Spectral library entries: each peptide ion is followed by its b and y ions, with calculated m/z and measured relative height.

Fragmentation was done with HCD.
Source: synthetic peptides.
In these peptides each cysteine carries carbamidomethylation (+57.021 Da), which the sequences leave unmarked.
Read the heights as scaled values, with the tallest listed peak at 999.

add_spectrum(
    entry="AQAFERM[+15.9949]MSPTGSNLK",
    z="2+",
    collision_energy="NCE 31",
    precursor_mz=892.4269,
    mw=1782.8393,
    mzs=[147.11,200.10,260.20,271.14,374.24,461.27,518.29,703.35,716.39,792.88,803.43,819.37,981.43,1068.46,1266.56],
    intensities=[632,586,487,590,372,140,539,118,772,135,406,395,427,999,149],
    ion=["y1","b2","y2","b3","y3","y4","y5","b6","y7","y14++","y8","b15++","b8","b9","b11"]
)

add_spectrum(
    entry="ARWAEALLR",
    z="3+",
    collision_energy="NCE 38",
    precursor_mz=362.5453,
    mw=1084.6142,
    mzs=[144.61,175.12,201.15,207.62,228.15,243.13,288.20,401.29,414.22,472.32,485.26,507.80,601.37,614.30,672.40,685.34],
    intensities=[3,999,28,10,683,10,981,684,313,716,490,6,123,436,17,64],
    ion=["y2++","y1","y3++","b3++","b2","b4++","y2","y3","b3","y4","b4","y8++","y5","b5","y6","b6"]
)

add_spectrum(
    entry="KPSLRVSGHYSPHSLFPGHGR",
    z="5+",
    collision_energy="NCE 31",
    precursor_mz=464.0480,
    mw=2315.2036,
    mzs=[157.10,175.12,185.10,213.61,226.15,232.14,262.14,335.67,336.51,368.86,369.20,404.89,426.22,437.24,481.78,482.92,504.26,511.94,523.27,549.63,552.79,596.30,606.83,670.34,697.69,783.43,870.46],
    intensities=[31,133,107,25,24,140,492,101,24,60,208,24,299,37,92,68,116,111,999,49,48,40,92,219,48,49,101],
    ion=["b3++","y1","y3++","y4++","b2","y2","y5++","y6++","y9+++","y10+++","y3","b11+++","y4","b12+++","b9++","b13+++","y9++","b14+++","y5","b15+++","y10++","y11++","b11++","y6","y19+++","y7","y8"]
)